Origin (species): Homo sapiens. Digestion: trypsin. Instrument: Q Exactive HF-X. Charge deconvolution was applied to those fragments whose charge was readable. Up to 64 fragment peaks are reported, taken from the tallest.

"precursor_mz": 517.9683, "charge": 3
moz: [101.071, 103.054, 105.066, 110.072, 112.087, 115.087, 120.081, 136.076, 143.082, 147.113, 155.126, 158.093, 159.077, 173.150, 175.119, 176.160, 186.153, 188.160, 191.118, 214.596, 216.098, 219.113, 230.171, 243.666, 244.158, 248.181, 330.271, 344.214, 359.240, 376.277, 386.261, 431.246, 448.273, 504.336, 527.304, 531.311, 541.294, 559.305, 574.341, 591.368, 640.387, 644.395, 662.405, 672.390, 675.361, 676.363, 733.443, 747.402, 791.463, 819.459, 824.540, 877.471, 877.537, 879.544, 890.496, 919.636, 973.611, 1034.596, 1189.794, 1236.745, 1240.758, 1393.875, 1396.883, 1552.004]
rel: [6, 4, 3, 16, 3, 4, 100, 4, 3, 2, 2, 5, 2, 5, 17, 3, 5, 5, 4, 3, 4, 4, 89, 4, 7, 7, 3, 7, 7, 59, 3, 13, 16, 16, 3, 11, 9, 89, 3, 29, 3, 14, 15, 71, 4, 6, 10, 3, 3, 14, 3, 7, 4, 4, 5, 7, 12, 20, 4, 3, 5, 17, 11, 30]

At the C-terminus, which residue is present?
It is lysine (K).

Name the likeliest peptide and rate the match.
  (tmt)-NSQLFAASQK(tmt) 0.99

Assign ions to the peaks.
* 101.071 = imm Q
* 115.087 = int(AA-CO)
* 120.081 = imm F
* 143.082 = int(AA)
* 159.077 = int(AS)
* 191.118 = int(FA-CO)
* 216.098 = int(SQ)
* 219.113 = int(FA)
* 230.171 = intact tag
* 244.158 = y2-NH3++
* 344.214 = b1
* 376.277 = y1
* 431.246 = b2
* 504.336 = y2
* 531.311 = a3
* 541.294 = b3-H2O
* 559.305 = b3
* 574.341 = y3-NH3
* 591.368 = y3
* 644.395 = y4-H2O
* 662.405 = y4
* 672.390 = b4
* 733.443 = y5
* 791.463 = a5
* 819.459 = b5
* 890.496 = b6

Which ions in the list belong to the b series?
b1, b2, b3, b4, b5 and b6.

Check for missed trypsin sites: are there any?
Zero missed sites.

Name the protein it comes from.
Chromodomain Y-like protein (CDYL, Q9Y232), residues 163 to 172.

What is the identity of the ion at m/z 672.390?
The ion b4 accounts for m/z 672.390: the first 4 residues (NSQL), charge 1+.